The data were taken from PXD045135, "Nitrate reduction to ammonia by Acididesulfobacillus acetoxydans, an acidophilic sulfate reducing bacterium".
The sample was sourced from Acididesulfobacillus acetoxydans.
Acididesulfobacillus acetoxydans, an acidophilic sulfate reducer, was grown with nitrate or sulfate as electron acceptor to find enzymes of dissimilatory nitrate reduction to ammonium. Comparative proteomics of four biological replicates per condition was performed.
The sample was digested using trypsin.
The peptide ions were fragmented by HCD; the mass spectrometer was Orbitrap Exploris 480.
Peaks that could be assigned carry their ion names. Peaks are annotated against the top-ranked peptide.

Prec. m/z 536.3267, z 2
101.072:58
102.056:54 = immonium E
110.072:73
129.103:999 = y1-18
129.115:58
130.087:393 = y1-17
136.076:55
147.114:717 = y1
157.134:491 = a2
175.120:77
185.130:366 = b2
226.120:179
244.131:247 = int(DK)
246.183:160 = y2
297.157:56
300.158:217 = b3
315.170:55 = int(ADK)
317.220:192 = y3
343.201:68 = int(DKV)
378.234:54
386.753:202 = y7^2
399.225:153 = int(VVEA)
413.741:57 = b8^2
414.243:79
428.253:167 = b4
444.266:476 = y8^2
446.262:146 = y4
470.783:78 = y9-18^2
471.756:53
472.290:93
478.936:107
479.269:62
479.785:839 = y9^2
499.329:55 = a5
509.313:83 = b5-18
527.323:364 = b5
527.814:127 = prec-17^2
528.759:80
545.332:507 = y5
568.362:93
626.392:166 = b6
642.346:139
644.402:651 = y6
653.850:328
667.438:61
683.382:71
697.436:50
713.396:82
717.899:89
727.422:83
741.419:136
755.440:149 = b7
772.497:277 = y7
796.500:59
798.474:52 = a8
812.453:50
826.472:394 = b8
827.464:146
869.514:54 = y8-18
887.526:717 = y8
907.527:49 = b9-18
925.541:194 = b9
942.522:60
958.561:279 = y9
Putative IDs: {"LADKVVEAVK": "confident"}
Elemental formula: C48H86N12O15
Precursor error: +4.9 ppm
Share of listed intensity explained: 80%
Cleavages seen: 9 of 9
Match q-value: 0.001
Species: Acididesulfobacillus acetoxydans
Specificity: one end was not made by the enzyme
Stretches of unproven order: none